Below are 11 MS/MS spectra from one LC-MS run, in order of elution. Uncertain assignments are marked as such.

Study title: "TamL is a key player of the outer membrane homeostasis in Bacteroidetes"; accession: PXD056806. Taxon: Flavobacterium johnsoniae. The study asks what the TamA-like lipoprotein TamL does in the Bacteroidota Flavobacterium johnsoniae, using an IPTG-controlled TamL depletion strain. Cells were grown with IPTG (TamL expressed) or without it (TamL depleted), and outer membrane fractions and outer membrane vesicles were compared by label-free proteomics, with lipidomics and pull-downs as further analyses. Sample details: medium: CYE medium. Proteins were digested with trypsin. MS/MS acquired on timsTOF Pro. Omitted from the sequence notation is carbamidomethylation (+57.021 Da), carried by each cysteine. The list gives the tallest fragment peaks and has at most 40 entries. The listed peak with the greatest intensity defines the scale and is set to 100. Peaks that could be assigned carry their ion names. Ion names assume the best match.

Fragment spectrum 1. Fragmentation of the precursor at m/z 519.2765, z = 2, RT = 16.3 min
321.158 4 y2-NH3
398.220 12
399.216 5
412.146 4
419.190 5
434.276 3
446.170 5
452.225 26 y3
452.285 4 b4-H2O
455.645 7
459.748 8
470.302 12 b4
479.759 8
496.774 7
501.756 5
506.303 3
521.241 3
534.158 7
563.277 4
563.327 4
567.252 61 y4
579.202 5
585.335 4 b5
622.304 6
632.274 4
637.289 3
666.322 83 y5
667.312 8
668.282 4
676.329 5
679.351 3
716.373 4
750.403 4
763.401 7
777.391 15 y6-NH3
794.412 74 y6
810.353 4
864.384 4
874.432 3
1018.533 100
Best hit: EIKVDNYR via the M+1 peak (prob. 98%)
Order taken from the database: E1-I2, N6-R8

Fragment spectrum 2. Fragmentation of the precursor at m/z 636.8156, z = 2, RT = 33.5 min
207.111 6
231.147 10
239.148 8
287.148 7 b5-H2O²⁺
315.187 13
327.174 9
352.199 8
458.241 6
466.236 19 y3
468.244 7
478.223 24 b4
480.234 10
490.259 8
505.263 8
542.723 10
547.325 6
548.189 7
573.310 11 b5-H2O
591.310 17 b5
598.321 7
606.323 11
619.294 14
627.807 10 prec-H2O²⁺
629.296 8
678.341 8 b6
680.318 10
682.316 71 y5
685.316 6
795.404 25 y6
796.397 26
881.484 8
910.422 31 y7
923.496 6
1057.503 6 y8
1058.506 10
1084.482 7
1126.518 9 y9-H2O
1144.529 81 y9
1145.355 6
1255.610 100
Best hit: KSFDLSEYQR (prob. 99%)
Source protein: Hypothetical lipoprotein (Fjoh_4673, A5FAT9)
Species: Flavobacterium johnsoniae
Cleavage: one end was not made by the enzyme
Order taken from the database: Y8-R10

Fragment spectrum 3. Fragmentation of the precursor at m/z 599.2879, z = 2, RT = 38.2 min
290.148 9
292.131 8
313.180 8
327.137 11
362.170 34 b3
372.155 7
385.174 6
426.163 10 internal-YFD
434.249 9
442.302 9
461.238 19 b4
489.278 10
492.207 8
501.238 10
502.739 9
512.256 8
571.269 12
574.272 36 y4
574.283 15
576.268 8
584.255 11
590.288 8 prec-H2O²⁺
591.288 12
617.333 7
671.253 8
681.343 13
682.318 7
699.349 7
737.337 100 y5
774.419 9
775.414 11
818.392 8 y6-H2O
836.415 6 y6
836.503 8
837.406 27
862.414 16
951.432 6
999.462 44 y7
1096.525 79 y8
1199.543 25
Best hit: TPYVYFDRH (prob. 99%)
Source protein: Uncharacterized protein (SAMN05444388_11023, A0A1M5SJM9)
Species: Flavobacterium johnsoniae
Cleavage: one end was not made by the enzyme
Order taken from the database: F6-H9

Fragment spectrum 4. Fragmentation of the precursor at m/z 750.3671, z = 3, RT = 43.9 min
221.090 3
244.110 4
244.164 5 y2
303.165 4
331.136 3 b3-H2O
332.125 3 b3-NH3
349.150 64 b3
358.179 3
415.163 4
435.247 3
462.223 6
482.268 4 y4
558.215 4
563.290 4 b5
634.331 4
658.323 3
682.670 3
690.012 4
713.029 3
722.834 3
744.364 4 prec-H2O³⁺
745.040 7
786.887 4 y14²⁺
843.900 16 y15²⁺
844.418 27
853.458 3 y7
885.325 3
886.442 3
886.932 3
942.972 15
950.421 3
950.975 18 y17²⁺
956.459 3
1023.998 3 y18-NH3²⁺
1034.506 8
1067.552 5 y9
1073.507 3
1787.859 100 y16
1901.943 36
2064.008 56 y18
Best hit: NAYITNGN[Deamidated]FSVVDENKHTPK (prob. 65%) or NAYITN[Deamidated]GNFSVVDENKHTPK (prob. 20%)
The fragments leave the site open.
Source protein: Translocation and assembly module TamB C-terminal domain-containing protein (SAMN05444388_10262, A0A1M5IEC4)
Species: Flavobacterium johnsoniae

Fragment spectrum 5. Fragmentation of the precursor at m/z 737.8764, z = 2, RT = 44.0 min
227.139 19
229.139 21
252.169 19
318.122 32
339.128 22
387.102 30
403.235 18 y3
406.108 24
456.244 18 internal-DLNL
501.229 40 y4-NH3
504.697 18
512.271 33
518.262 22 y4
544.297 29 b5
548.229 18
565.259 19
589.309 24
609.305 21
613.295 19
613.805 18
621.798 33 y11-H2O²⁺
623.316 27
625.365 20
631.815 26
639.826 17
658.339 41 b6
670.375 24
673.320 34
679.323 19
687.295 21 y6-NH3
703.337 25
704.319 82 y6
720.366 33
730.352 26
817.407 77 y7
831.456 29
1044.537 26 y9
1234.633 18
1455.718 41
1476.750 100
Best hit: LTTDLNLN[Deamidated]ADQQK (prob. 70%) or LTTDLNLNADQQ[Deamidated]K (prob. 5%) or LTTDLNLNADQ[Deamidated]QK (prob. 5%)
The fragments leave the site open.
Source protein: LTXXQ motif family protein (SAMN05444388_11379, A0A1M5UB45)
Species: Flavobacterium johnsoniae

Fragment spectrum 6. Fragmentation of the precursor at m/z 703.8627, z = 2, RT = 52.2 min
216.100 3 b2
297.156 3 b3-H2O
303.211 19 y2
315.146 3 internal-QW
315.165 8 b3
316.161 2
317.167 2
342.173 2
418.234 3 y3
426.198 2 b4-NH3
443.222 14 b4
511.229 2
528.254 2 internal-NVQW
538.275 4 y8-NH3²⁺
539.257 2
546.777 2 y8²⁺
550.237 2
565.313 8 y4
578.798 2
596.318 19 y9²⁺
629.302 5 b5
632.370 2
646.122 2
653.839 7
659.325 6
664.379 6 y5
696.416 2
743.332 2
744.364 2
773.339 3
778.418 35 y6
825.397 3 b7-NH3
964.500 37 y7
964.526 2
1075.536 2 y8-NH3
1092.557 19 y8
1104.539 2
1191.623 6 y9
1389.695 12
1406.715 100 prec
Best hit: TNVQWNVFDKR (prob. 99%)
Source protein: TonB-dependent Receptor Plug Domain (SAMN05444388_10978, A0A1M5S0F2)
Species: Flavobacterium johnsoniae
Cleavage: one end was not made by the enzyme
Order taken from the database: T1-N2, K10-R11

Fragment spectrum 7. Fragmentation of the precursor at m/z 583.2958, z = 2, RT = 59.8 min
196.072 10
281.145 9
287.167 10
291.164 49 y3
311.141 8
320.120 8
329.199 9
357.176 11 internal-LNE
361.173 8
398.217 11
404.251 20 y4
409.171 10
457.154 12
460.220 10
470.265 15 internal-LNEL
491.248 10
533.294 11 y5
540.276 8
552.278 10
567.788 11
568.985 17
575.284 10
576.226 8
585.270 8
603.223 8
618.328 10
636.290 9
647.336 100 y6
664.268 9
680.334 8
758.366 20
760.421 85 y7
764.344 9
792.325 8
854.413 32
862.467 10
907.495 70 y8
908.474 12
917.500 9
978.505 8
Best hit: SGNFLNELSGK (prob. 99%)
Source protein: TonB-linked outer membrane protein, SusC/RagA family (SAMN05444388_103393, A0A1M5LAZ5)
Species: Flavobacterium johnsoniae
Cleavage: one end was not made by the enzyme
Order taken from the database: S1-N3, S9-K11

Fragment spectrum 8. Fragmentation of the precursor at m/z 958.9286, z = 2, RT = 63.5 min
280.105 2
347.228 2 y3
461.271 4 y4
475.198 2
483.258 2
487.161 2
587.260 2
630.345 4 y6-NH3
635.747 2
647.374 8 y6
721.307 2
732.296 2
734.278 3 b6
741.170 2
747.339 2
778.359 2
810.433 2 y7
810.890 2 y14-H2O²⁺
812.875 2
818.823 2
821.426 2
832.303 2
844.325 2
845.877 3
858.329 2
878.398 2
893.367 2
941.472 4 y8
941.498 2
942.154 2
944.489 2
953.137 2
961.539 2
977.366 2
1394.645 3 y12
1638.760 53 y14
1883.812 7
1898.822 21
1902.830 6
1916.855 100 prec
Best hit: YDPFN[Ammonia-loss]NNQMYSVNSIK (prob. 20%) or YDPFNN[Ammonia-loss]NQMYSVNSIK (prob. 20%) or YDPFNNN[Ammonia-loss]QMYSVNSIK (prob. 20%) or YDPFNNNQ[Ammonia-loss]MYSVNSIK (prob. 10%)
The fragments leave the site open.

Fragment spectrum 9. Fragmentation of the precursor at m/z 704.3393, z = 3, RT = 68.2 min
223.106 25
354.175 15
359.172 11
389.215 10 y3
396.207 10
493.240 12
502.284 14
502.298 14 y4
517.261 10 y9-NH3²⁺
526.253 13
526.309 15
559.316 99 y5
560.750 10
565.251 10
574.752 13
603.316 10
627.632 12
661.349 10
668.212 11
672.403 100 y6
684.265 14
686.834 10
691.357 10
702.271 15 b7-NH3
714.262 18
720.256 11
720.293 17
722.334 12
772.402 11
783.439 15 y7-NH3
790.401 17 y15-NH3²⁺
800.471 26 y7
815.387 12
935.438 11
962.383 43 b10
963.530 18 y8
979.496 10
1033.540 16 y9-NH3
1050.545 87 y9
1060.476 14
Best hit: LGDNN[Deamidated]GFGGEVSYQLGLNQK (prob. 75%) or LGDN[Deamidated]NGFGGEVSYQLGLNQK (prob. 15%)
The fragments leave the site open.

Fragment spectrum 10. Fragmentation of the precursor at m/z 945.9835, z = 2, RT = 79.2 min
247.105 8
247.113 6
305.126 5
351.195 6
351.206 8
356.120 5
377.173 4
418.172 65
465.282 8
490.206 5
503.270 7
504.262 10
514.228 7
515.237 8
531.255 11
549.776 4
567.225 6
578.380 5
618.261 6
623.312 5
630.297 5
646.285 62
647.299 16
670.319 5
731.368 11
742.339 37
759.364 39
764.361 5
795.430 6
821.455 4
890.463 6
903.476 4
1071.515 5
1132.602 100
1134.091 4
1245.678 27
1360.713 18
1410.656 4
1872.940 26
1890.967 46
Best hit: no reliable match

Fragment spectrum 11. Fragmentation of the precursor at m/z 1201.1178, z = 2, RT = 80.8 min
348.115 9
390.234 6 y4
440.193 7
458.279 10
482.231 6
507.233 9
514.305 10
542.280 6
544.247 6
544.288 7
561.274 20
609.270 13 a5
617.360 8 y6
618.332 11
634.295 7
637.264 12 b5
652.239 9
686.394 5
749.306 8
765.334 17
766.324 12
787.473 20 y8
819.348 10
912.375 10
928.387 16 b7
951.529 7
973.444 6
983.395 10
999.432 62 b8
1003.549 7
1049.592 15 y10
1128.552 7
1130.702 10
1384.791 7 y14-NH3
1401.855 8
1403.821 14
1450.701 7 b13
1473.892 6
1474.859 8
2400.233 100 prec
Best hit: IDNYMQYAPAIAVYGLNLSGVK via the M+1 peak (prob. 90%)
Source protein: PAP2 superfamily protein (SAMN05444388_12511, A0A1M5W8A8)
Species: Flavobacterium johnsoniae
Order taken from the database: I1-M5, Q6-Y7, P9-A12, G15-L16, N17-L18, S19-K22